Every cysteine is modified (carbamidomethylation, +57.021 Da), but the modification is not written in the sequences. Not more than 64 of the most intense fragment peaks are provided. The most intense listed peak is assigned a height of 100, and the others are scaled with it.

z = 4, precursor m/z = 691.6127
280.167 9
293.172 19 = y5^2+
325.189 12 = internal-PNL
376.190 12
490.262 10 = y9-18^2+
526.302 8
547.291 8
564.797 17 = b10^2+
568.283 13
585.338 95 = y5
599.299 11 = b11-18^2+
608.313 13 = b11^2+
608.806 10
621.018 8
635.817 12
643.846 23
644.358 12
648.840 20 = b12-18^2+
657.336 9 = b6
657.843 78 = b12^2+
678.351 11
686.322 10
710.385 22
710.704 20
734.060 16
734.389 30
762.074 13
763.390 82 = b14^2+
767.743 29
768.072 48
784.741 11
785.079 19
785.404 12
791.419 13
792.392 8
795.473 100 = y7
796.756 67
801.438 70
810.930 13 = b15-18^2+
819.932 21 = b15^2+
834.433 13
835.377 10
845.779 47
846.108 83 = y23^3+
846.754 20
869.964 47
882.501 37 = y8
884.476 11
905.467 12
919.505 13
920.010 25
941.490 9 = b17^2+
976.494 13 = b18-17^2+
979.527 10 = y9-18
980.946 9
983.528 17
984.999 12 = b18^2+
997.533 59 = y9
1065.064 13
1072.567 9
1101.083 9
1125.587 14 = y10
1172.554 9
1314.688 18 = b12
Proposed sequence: AREGKDNPFLSVPNLQDSPIPEALR (confidence 90%)
Monoisotopic mass: 2762.4351 Da
Bonds covered: 11 of 24
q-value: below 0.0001
From protein: Serine/threonine protein phosphatase, 2C family (MXAN_5349, Q1D1H4)
Location: 73-97
Taxon: Myxococcus xanthus

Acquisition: Biological source: Myxococcus xanthus DK 1622. Cells grown exponentially in 1% CTT broth; whole-cell SLS lysis, trypsin digest and DIA, or biotin labelling, streptavidin pull-down and on-bead digest with DDA; nanoLC C18, Orbitrap Exploris 480, HCD. Recorded for this sample: strain: DK1622 background; material: cells. The enzyme used for digestion was trypsin. Spectra were recorded on Orbitrap Exploris 480 using HCD fragmentation.